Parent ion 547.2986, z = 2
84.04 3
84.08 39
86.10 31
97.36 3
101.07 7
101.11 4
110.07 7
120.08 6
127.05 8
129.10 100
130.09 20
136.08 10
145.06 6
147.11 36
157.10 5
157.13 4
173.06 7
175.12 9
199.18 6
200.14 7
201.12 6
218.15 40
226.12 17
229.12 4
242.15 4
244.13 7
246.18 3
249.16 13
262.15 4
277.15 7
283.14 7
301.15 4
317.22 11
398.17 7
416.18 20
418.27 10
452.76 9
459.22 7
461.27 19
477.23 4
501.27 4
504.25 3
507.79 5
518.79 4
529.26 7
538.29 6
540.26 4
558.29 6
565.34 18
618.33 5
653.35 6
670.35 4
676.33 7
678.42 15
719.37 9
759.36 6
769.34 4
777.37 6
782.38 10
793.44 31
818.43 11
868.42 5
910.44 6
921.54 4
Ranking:
1. GDKDIFTVAK (99%)
Mods: none
Theoretical neutral mass: 1092.5815 Da
Precursor error: +1.0 ppm
Share of listed intensity explained: 72%
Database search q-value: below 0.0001
From protein: Tryptophan synthase beta chain (trpB, A1B8L3)
Protein positions: 393-402
Taxon: Paracoccus denitrificans
Residues whose order the peaks leave open: none
Identified fragments:
147.11  y1
218.15  y2
317.22  y3
418.27  y4
565.34  y5
678.42  y6
793.44  y7
921.54  y8
461.27  y8(2+)
518.79  y9(2+)
173.06  b2
301.15  b3
416.18  b4
529.26  b5
676.33  b6
777.37  b7
129.10  y1-H2O
130.09  y1-NH3
200.14  y2-H2O
201.12  y2-NH3
452.76  y8-NH3(2+)
283.14  b3-H2O
398.17  b4-H2O
759.36  b7-H2O
145.06  a2
501.27  a5
538.29  prec-H2O(2+)
229.12  internal DI
244.13  internal DK
477.23  internal DIFT
84.08  immonium K-NH3
86.10  immonium L/I
101.11  immonium K
120.08  immonium F

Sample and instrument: Organism(s): Paracoccus denitrificans SD1. Proteins were proteolysed with trypsin. Instrument: Orbitrap Exploris 480; fragmentation: HCD.